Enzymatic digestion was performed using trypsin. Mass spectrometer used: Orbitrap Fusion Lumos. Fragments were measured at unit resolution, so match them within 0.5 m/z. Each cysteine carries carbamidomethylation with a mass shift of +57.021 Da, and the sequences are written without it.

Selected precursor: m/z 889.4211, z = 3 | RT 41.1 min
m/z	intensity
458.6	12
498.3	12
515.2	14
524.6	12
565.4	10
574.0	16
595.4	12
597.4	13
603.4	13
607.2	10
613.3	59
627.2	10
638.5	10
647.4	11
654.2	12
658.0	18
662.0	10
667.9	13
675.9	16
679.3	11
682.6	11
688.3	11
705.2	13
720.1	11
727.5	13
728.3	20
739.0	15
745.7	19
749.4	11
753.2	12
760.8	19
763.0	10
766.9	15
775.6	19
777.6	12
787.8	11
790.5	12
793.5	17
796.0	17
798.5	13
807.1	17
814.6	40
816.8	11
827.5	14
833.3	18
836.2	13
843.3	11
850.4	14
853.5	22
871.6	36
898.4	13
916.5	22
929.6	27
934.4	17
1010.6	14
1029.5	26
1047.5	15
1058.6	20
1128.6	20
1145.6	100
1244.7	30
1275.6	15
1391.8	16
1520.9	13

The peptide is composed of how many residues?
24 residues long.

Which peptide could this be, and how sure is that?
MAAEEATETLVEFVSEDSNPQLQK 0.99

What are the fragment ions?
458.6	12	n/a
498.3	12	y4-H2O
515.2	14	n/a
524.6	12	n/a
565.4	10	n/a
574.0	16	n/a
595.4	12	y5-H2O
597.4	13	n/a
603.4	13	b6
607.2	10	n/a
613.3	59	y5
627.2	10	n/a
638.5	10	b12(2+)
647.4	11	n/a
654.2	12	n/a
658.0	18	n/a
662.0	10	n/a
667.9	13	n/a
675.9	16	n/a
679.3	11	n/a
682.6	11	n/a
688.3	11	n/a
705.2	13	n/a
720.1	11	n/a
727.5	13	y6
728.3	20	n/a
739.0	15	n/a
745.7	19	n/a
749.4	11	n/a
753.2	12	n/a
760.8	19	y13(2+)
763.0	10	n/a
766.9	15	n/a
775.6	19	n/a
777.6	12	n/a
787.8	11	n/a
790.5	12	n/a
793.5	17	n/a
796.0	17	n/a
798.5	13	n/a
807.1	17	n/a
814.6	40	y7
816.8	11	n/a
827.5	14	n/a
833.3	18	b8
836.2	13	n/a
843.3	11	n/a
850.4	14	n/a
853.5	22	n/a
871.6	36	n/a
898.4	13	n/a
916.5	22	b9-H2O
929.6	27	y8
934.4	17	b9
1010.6	14	n/a
1029.5	26	b10-H2O
1047.5	15	b10
1058.6	20	y9
1128.6	20	b11-H2O or y10-NH3
1145.6	100	y10
1244.7	30	y11
1275.6	15	b12
1391.8	16	y12
1520.9	13	y13